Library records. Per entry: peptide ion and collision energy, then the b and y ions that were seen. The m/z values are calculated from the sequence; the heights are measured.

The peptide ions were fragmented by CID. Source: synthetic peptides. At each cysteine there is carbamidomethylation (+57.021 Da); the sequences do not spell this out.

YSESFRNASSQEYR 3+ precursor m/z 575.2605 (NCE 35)
251.10 <11%> <b2>
338.18 <9%> <y2>
341.66 <1%> <y5 2+>
380.15 <1%> <b3>
385.68 <2%> <b6 2+>
442.70 <1%> <b7 2+>
467.22 <7%> <y3>
478.22 <10%> <b8 2+>
521.73 <5%> <b9 2+>
555.77 <4%> <y9 2+>
565.25 <3%> <b10 2+>
595.28 <6%> <y4>
629.30 <9%> <y10 2+>
672.82 <24%> <y11 2+>
682.32 <14%> <y5>
693.80 <3%> <b12 2+>
737.34 <100%> <y12 2+>
769.35 <12%> <y6>
770.35 <5%> <b6>
775.33 <1%> <b13 2+>
780.86 <45%> <y13 2+>
955.43 <2%> <b8>
1042.46 <1%> <b9>

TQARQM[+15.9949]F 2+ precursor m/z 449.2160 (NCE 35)
166.09 <17%> <y1>
230.11 <50%> <b2>
293.16 <3%> <b5 2+>
301.15 <14%> <b3>
313.12 <15%> <y2>
334.66 <7%> <y5 2+>
366.68 <52%> <b6 2+>
398.69 <5%> <y6 2+>
441.18 <71%> <y3>
457.25 <7%> <b4>
585.31 <10%> <b5>
597.28 <13%> <y4>
668.32 <100%> <y5>
732.35 <8%> <b6>
796.38 <1%> <y6>

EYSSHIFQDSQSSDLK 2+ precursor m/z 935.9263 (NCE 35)
380.15 <5%> <b3>
462.26 <3%> <y4>
467.18 <2%> <b4>
504.24 <1%> <y9 2+>
549.29 <10%> <y5>
577.77 <4%> <y10 2+>
604.24 <10%> <b5>
661.79 <5%> <b11 2+>
677.35 <11%> <y6>
702.84 <9%> <y12 2+>
705.30 <5%> <b12 2+>
717.32 <42%> <b6>
746.36 <10%> <y13 2+>
748.82 <2%> <b13 2+>
764.38 <42%> <y7>
789.87 <14%> <y14 2+>
806.33 <20%> <b14 2+>
862.87 <20%> <b15 2+>
864.39 <21%> <b7>
871.41 <47%> <y15 2+>
879.41 <20%> <y8>
992.45 <8%> <b8>
1007.46 <21%> <y9>
1107.47 <26%> <b9>
1154.53 <100%> <y10>
1194.51 <8%> <b10>
1267.62 <34%> <y11>
1322.56 <10%> <b11>
1404.68 <6%> <y12>
1409.60 <9%> <b12>
1491.71 <3%> <y13>
1578.74 <2%> <y14>
1611.66 <17%> <b14>
1724.74 <8%> <b15>

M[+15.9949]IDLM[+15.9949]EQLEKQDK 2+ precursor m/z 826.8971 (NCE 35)
261.13 <19%> <b2>
262.14 <10%> <y2>
376.15 <52%> <b3>
380.71 <3%> <y6 2+>
390.20 <19%> <y3>
489.24 <13%> <b4>
509.26 <10%> <y8 2+>
518.29 <94%> <y4>
582.78 <16%> <y9 2+>
632.30 <10%> <b10 2+>
636.27 <19%> <b5>
639.32 <100%> <y10 2+>
647.34 <52%> <y5>
696.84 <81%> <y11 2+>
753.84 <32%> <b12 2+>
760.42 <42%> <y6>
765.32 <45%> <b6>
888.48 <29%> <y7>
893.37 <16%> <b7>
1006.46 <23%> <b8>
1017.52 <58%> <y8>
1135.50 <61%> <b9>
1164.56 <32%> <y9>
1263.60 <10%> <b10>
1277.64 <39%> <y10>
1391.65 <13%> <b11>
1392.67 <26%> <y11>
1506.68 <29%> <b12>

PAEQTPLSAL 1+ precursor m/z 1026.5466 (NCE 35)
298.14 <5%> <b3>
426.20 <18%> <b4>
500.31 <64%> <y5>
527.25 <45%> <b5>
601.36 <15%> <y6>
624.30 <7%> <b6>
729.41 <7%> <y7>
737.38 <32%> <b7>
824.41 <38%> <b8>
858.46 <4%> <y8>
895.45 <100%> <b9>
929.49 <1%> <y9>

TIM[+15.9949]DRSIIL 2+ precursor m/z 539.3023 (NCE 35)
215.14 <8%> <b2>
245.19 <28%> <y2>
358.27 <1%> <y3>
362.17 <2%> <b3>
417.21 <41%> <b7 2+>
432.24 <5%> <y7 2+>
445.30 <4%> <y4>
473.75 <100%> <b8 2+>
477.20 <3%> <b4>
488.78 <4%> <y8 2+>
601.40 <2%> <y5>
633.30 <5%> <b5>
716.43 <6%> <y6>
720.33 <3%> <b6>
833.42 <82%> <b7>
863.47 <29%> <y7>
946.50 <22%> <b8>

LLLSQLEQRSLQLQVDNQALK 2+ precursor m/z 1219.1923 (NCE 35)
427.29 <3%> <b4>
459.29 <3%> <y4>
555.35 <2%> <b5>
573.34 <55%> <y5>
641.38 <2%> <b11 2+>
668.43 <3%> <b6>
688.36 <20%> <y6>
705.41 <2%> <b12 2+>
761.95 <4%> <b13 2+>
787.43 <20%> <y7>
797.48 <5%> <b7>
820.96 <4%> <y14 2+>
825.98 <4%> <b14 2+>
875.51 <5%> <b15 2+>
885.48 <4%> <y15 2+>
915.49 <22%> <y8>
925.54 <4%> <b8>
933.03 <2%> <b16 2+>
942.02 <7%> <y16 2+>
990.05 <2%> <b17 2+>
1006.05 <3%> <y17 2+>
1028.57 <27%> <y9>
1049.57 <13%> <y18 2+>
1054.08 <7%> <b18 2+>
1081.64 <24%> <b9>
1089.60 <22%> <b19 2+>
1106.11 <17%> <y19 2+>
1146.14 <3%> <b20 2+>
1156.63 <14%> <y10>
1168.67 <16%> <b10>
1269.72 <7%> <y11>
1281.75 <37%> <b11>
1356.75 <16%> <y12>
1409.81 <63%> <b12>
1512.85 <6%> <y13>
1522.90 <64%> <b13>
1640.91 <16%> <y14>
1650.95 <49%> <b14>
1750.02 <46%> <b15>
1769.95 <10%> <y15>
1865.05 <100%> <b16>
1883.03 <2%> <y16>
1979.09 <11%> <b17>

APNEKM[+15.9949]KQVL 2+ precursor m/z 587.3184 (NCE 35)
231.17 <5%> <y2>
359.23 <2%> <y3>
408.21 <3%> <b7 2+>
412.18 <6%> <b4>
446.25 <1%> <y7 2+>
472.24 <29%> <b8 2+>
487.32 <5%> <y4>
503.27 <13%> <y8 2+>
521.77 <100%> <b9 2+>
540.28 <5%> <b5>
551.80 <18%> <y9 2+>
634.36 <2%> <y5>
687.31 <1%> <b6>
762.45 <6%> <y6>
815.41 <8%> <b7>
891.50 <2%> <y7>
943.47 <4%> <b8>
1005.54 <2%> <y8>